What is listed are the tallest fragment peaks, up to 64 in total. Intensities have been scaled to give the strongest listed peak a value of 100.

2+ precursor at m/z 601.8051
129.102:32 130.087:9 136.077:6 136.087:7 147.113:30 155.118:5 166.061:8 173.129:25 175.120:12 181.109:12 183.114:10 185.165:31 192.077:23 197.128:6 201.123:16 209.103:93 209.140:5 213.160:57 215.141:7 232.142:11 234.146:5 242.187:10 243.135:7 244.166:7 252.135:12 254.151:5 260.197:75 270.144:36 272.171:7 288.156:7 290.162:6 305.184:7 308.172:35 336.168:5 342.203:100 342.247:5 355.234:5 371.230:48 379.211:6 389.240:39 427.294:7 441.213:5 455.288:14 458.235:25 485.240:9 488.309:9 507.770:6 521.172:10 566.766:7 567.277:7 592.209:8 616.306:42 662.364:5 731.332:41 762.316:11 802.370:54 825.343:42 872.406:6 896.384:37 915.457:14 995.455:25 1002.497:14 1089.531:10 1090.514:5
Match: LSSLADGTPEGR
Match probability: 99%
Modified residues: none; Formula: C49H83N15O20; Calculated monoisotopic mass: 1201.5939 Da; Intensity explained: 26%; Bonds covered: 9 of 11; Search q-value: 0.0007; Neutral mass: 1201.596 Da; Residues the ladder does not order: G7-T8, P9-E10
What each peak is:
  802.370 y8
  616.306 y6
  731.332 y7
  270.144 b3-H2O
  173.129 a2
  458.235 y4
  201.123 b2
  915.457 y9
  1002.497 y10
  175.120 y1
  232.142 y2
  1089.531 y11
  183.114 b2-H2O
  288.156 b3
  441.213 y4-NH3

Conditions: Protease for the digest: trypsin. The instrument in this experiment was Q Exactive HF; ions were fragmented by HCD.